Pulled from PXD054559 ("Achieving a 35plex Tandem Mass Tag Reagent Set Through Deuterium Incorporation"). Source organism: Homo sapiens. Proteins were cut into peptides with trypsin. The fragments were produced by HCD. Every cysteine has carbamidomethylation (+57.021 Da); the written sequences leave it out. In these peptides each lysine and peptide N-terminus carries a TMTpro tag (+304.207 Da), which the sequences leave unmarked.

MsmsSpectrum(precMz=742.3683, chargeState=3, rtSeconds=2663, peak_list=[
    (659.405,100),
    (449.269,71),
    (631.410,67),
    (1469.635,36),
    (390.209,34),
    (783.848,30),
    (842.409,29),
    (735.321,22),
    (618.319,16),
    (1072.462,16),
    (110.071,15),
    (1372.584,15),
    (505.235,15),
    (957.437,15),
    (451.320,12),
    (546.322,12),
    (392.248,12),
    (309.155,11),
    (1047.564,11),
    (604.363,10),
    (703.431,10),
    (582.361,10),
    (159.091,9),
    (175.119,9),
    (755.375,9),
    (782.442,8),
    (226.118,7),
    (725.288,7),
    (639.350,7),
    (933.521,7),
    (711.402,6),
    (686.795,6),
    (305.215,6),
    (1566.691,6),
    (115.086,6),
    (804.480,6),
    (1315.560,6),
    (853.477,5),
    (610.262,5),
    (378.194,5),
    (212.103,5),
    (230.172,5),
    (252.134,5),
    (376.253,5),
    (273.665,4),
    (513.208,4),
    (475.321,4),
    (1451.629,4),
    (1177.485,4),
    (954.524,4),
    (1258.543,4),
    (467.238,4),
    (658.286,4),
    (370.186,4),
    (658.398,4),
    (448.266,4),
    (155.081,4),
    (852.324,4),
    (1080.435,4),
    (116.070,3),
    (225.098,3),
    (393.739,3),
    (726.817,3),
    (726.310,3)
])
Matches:
* SGPLPPGGWDDSHLDSAGR | almost certain, 99%
Formula: C90[13C]7H146N26[15N]2O32 | Theoretical neutral mass: 2224.0833 Da | Error: -0.1 ppm | Share of listed intensity explained: 79% | Cleavages seen: 16 of 18 | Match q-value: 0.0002 | Protein: Acetyl-coenzyme A transporter 1 (SLC33A1, O00400) | Location: 27-45 | Species: Homo sapiens | Residues whose order the peaks leave open: S16-G18
Matched peaks:
ion	m/z
imm. H	110.071
internal-GP	155.081
imm. W	159.091
y1	175.119
internal-PGG	212.103
internal-SH	225.098
internal-PPG	252.134
tag ion	305.215
internal-PPGG	309.155
y7++	378.194
y4	390.209
b1	392.248
b2	449.269
y5	505.235
internal-PGGWD	513.208
b3	546.322
internal-PPGGWD	610.262
y6	618.319
a4	631.410
y12++	658.286
b4	659.405
y13++	686.795
y14-H2O++	726.310
y14-H2O++ isotope	726.817
y14++	735.321
y7	755.375
y15++	783.848
y8	842.409
y9	957.437
y10	1072.462
y11	1258.543
y12	1315.560
y13	1372.584
y14-H2O	1451.629
y14	1469.635
y15	1566.691